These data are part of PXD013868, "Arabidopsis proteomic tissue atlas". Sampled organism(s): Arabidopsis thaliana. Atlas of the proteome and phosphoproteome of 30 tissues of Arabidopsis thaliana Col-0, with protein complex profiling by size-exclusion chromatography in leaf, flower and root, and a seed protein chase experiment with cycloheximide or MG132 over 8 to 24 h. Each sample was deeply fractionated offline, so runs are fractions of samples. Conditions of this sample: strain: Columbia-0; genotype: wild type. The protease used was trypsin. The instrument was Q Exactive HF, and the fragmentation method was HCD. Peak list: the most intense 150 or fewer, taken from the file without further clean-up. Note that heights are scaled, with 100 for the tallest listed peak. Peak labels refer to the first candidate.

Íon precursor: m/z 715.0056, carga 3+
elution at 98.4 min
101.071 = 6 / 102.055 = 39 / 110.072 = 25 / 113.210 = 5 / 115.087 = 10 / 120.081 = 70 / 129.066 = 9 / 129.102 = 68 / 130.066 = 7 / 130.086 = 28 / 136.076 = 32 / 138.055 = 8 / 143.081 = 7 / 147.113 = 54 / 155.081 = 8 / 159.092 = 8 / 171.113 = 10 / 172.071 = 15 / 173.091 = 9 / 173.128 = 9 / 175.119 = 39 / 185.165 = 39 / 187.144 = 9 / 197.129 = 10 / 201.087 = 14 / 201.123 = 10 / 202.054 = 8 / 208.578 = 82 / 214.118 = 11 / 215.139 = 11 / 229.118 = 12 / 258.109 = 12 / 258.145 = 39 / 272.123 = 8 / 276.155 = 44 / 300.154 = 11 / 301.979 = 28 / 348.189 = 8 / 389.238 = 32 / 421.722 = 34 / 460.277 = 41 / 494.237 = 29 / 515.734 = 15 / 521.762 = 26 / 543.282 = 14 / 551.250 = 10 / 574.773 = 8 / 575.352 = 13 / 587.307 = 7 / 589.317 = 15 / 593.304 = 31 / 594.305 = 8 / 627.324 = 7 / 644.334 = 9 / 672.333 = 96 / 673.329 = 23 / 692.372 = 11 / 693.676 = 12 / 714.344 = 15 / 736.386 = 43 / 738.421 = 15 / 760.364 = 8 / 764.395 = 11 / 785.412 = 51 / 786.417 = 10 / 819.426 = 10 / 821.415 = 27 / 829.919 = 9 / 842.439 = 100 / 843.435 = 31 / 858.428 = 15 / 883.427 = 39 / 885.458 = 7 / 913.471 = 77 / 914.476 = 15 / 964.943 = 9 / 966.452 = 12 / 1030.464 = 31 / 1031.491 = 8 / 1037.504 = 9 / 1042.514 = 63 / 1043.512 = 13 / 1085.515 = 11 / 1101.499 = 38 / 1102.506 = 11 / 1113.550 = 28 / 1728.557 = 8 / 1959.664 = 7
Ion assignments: 101.071 (int. GA-CO), 102.055 (imm(E)), 120.081 (imm(F)), 129.066 (int. GA), 129.102 (y1-H2O), 130.066 (y2-NH3 2+), 130.086 (y1-NH3), 147.113 (y1), 171.113 (int. GL), 173.091 (int. AE-CO), 187.144 (int. LT-CO), 197.129 (int. LT-H2O), 201.087 (int. AE), 215.139 (int. LT), 258.109 (int. GAE), 258.145 (y2-H2O), 272.123 (int. AEA), 276.155 (y2), 300.154 (int. ELG), 389.238 (y3), 421.722 (b8 2+), 460.277 (y4), 515.734 (y8 2+), 521.762 (b10 2+), 543.282 (b5), 551.250 (y9 2+), 589.317 (y5), 644.334 (a6), 672.333 (b6), 693.676 (precursor-CH4SO 3+), 736.386 (y6), 785.412 (b7), 786.417 (b7 M+1), 819.426 (y7-CH4SO), 842.439 (b8), 843.435 (b8 M+1), 883.427 (y7), 913.471 (b9), 914.476 (b9 M+1), 1030.464 (y8), 1042.514 (b10), 1043.512 (b10 M+1), 1101.499 (y9), 1102.506 (y9 M+1), 1113.550 (b11)
Matches: {"RGLTDELGAEAM[Oxidation]M[Oxidation]FEALEK": "99%"}
Elemental formula: C90H147N23O33S2
Mass error: -1.1 ppm
Order not shown by the fragments: R1-D5